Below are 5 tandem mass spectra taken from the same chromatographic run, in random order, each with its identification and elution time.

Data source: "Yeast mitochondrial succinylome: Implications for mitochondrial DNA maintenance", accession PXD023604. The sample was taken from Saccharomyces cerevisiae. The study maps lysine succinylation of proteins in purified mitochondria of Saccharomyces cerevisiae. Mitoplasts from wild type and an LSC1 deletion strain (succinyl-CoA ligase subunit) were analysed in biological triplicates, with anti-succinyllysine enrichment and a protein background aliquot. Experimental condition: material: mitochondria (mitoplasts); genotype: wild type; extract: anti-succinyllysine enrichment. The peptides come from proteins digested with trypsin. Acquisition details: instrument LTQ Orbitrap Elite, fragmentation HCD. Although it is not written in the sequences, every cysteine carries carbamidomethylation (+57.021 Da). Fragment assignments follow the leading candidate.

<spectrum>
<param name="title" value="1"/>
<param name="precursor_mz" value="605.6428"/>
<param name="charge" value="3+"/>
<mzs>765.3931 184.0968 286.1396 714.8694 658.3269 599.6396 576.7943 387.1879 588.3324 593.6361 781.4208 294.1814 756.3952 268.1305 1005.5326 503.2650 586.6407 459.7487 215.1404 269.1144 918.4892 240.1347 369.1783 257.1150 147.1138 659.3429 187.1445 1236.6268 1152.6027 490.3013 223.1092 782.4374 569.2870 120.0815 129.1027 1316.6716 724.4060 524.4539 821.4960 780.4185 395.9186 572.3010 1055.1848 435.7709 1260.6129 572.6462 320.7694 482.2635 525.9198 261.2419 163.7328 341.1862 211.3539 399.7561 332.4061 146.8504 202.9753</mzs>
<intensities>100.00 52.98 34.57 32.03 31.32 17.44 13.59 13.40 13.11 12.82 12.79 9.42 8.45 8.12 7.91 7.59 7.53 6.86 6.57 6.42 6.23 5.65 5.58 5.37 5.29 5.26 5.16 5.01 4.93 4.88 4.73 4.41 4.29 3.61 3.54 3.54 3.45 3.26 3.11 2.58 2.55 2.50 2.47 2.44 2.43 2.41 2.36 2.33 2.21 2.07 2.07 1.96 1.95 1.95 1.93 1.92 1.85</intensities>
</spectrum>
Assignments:
147.1138: y_1 +K
294.1814: y_2 +F
490.3013: y_4 +PV
724.4060: y_6 +FS
781.4208: y_7 +G
918.4892: y_8 +H
459.7487: y_8++
1005.5326: y_9 +S
503.2650: y_9++
1152.6027: y_10 +F
576.7943: y_10++
658.3269: y_11++ +Y
714.8694: y_12++ +L
765.3931: y_13++ +T
286.1396: b_2 +GK(succ)
387.1879: b_3 +T
129.1027: y_1-H2O
756.3952: y_13-H2O++
268.1305: b_2-H2O
269.1144: b_2-NH3
369.1783: b_3-H2O
482.2635: b_4-H2O
599.6396: prec-H2O+++
187.1445: int. TL-CO
215.1404: int. TL
120.0815: immonium F
Suggested sequence: GK(succ)TLYFSHGFSPVFK
ID confidence: 0.99
Close rivals: nothing close
Recorded at 117.4 min

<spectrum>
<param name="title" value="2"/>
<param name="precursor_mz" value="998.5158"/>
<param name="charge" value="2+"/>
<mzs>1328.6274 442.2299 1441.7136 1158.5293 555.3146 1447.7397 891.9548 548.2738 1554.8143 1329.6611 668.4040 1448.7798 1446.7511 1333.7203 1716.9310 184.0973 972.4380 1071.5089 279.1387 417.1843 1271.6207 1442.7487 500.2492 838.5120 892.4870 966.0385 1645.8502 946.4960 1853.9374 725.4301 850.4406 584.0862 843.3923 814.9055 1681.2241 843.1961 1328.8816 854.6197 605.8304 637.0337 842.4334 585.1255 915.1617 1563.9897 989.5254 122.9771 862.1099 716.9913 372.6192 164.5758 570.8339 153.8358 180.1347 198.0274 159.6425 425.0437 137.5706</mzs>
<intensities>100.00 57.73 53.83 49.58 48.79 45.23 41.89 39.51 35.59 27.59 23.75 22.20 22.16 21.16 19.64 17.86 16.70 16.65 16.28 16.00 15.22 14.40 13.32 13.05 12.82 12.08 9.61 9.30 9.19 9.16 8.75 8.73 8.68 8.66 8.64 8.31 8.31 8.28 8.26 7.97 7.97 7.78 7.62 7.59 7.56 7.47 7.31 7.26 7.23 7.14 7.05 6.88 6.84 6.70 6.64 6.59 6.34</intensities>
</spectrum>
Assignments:
500.2492: y_4
843.3923: y_7 +DVE
972.4380: y_8 +E
1071.5089: y_9 +V
1158.5293: y_10 +S
1271.6207: y_11 +L
1328.6274: y_12 +G
1441.7136: y_13 +I
1554.8143: y_14 +L
891.9548: y_15++ +K(succ)
442.2299: b_3 +NVK(succ)
555.3146: b_4 +L
668.4040: b_5 +I
725.4301: b_6 +G
838.5120: b_7 +L
989.5254: prec-H2O++
Suggested sequence: NVK(succ)LIGLSVEDVESHEK
ID confidence: 0.99
Close rivals: nothing close
Recorded at 115.4 min

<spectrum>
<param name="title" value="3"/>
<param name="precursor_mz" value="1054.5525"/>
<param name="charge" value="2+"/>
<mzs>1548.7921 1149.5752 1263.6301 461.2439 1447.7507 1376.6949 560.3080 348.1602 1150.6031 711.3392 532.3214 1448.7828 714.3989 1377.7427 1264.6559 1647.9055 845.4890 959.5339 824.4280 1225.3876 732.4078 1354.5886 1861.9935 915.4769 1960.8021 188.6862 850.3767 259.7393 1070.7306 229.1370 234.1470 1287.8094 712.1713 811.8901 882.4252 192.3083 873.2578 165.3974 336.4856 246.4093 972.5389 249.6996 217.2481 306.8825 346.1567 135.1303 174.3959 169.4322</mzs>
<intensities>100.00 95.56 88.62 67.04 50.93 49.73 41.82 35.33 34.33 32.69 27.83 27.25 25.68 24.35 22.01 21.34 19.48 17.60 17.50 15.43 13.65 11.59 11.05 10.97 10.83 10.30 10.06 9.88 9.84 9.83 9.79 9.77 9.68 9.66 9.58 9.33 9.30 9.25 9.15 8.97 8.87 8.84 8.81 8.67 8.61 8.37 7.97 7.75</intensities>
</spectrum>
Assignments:
234.1470: y_2 +SK
711.3392: y_7
824.4280: y_8 +I
1149.5752: y_10 +PK(succ)
1263.6301: y_11 +N
1376.6949: y_12 +L
1447.7507: y_13 +A
1548.7921: y_14 +T
348.1602: b_3 +SLM(ox)
461.2439: b_4 +L
560.3080: b_5 +V
732.4078: b_7 +TA
845.4890: b_8 +L
959.5339: b_9 +N
714.3989: b_7-H2O
532.3214: a_5
Suggested sequence: SLM(ox)LVTALNPK(succ)IGYDAASK
ID confidence: 0.99
Close rivals: nothing close
Recorded at 123.6 min

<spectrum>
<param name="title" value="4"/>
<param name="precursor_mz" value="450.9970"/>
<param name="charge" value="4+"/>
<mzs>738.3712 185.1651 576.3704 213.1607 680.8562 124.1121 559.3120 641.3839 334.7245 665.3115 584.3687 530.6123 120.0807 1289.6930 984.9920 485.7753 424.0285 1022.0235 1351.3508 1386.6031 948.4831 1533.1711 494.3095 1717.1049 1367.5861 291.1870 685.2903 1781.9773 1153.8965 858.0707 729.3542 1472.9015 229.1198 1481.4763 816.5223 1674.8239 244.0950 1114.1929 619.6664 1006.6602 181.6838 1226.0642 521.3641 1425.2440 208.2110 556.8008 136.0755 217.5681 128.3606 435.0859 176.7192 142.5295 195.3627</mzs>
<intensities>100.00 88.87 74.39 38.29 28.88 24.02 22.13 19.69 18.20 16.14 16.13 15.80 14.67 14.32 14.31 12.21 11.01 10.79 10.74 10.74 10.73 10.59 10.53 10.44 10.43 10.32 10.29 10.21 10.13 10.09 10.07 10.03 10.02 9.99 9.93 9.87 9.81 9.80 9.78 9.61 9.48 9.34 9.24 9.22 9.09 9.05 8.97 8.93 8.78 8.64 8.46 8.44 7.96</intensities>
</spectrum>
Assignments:
494.3095: y_4
641.3839: y_5 +F
485.7753: y_8++ +NSK
559.3120: y_9++ +F
680.8562: y_11++ +DQ
738.3712: y_12++ +D
213.1607: b_2 +LV
185.1651: a_2
120.0807: immonium F
Suggested sequence: LVIDDQFNSKFPHIK
ID confidence: 0.99
Close rivals: nothing close
Recorded at 106.0 min

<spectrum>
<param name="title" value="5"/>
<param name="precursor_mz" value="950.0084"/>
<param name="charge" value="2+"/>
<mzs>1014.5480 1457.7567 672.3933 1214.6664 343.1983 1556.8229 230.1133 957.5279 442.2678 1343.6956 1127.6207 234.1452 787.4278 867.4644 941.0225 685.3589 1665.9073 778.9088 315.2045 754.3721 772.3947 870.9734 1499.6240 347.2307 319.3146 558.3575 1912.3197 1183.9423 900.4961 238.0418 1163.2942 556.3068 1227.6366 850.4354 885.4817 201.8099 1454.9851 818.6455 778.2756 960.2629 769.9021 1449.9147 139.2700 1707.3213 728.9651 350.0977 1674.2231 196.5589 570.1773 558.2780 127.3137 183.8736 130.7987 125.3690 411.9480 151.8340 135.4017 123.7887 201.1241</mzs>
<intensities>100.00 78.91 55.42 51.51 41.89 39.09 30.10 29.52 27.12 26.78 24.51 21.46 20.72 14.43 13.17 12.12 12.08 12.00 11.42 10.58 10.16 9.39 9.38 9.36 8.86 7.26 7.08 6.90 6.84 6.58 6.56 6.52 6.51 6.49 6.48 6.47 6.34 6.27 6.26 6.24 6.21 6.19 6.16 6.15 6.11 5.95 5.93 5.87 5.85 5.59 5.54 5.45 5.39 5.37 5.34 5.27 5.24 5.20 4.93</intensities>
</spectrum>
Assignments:
234.1452: y_2 +SK
347.2307: y_3 +I
672.3933: y_5 +PK(succ)
787.4278: y_6 +D
900.4961: y_7 +L
957.5279: y_8 +G
1014.5480: y_9 +G
1127.6207: y_10 +L
1214.6664: y_11 +S
1343.6956: y_12 +E
1457.7567: y_13 +N
1556.8229: y_14 +V
778.9088: y_14++
870.9734: y_16++ +AI
230.1133: b_3 +SAA
343.1983: b_4 +I
442.2678: b_5 +V
556.3068: b_6 +N
685.3589: b_7 +E
772.3947: b_8 +S
885.4817: b_9 +L
1227.6366: b_13
769.9021: y_14-H2O++
754.3721: b_8-H2O
867.4644: b_9-H2O
315.2045: a_4
201.1241: int. SL
Suggested sequence: SAAIVNESLGGLDPK(succ)ISK
ID confidence: 0.99
Close rivals: nothing close
Recorded at 116.4 min